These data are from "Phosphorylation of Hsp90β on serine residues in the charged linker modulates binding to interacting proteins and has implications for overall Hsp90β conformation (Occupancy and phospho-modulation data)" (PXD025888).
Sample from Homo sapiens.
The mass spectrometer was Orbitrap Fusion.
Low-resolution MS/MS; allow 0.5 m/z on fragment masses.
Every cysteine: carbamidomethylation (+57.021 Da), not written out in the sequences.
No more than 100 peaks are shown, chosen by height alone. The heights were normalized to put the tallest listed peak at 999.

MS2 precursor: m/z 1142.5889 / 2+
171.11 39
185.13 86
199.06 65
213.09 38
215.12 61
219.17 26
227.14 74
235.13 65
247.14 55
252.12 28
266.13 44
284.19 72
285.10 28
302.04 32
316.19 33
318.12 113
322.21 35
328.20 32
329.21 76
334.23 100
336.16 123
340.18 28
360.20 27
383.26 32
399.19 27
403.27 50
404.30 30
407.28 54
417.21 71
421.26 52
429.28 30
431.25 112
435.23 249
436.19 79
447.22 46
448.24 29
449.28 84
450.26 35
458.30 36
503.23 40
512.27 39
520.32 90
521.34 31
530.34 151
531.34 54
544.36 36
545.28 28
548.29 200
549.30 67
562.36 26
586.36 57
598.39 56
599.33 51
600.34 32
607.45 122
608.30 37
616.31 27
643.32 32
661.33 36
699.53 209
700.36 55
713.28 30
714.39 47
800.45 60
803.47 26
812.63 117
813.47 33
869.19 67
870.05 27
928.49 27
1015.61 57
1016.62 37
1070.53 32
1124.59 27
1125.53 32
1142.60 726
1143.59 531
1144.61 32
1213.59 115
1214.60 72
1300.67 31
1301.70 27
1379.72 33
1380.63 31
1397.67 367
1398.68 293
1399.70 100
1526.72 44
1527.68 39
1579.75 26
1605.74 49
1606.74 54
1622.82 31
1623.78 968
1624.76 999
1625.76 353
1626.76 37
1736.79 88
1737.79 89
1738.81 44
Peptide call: ITSFVIPEPSPTSQTIQEGSR(+10) (very strong)
Modifications: a heavy SILAC label on R21 | Calculated monoisotopic mass: 2283.1622 Da | Error: +0.5 ppm | Backbone bonds with an ion: 16 of 20 | Residues whose order the peaks leave open: I1-T2, P11-T12, T15-I16, G19-S20
Ions assigned:
  185.13 y1
  215.12 b2
  284.19 b3-H2O
  302.04 b3
  329.21 y3
  421.26 a4
  431.25 b4-H2O
  449.28 b4
  450.26 b4+i
  458.30 y4
  520.32 a5
  530.34 b5-H2O
  531.34 b5-H2O+i
  548.29 b5
  549.30 b5+i
  586.36 y5
  607.45 y11²⁺
  643.32 b6-H2O
  661.33 b6
  699.53 y13²⁺ or y6
  800.45 y7
  812.63 y15²⁺
  928.49 y8
  1015.61 y9
  1016.62 y9+i
  1213.59 y11
  1214.60 y11+i
  1300.67 y12
  1301.70 y12+i
  1379.72 y13-H2O
  1397.67 y13
  1398.68 y13+i
  1526.72 y14
  1527.68 y14+i
  1605.74 y15-H2O
  1606.74 y15-NH3
  1623.78 y15
  1624.76 y15+i
  1736.79 y16
  1737.79 y16+i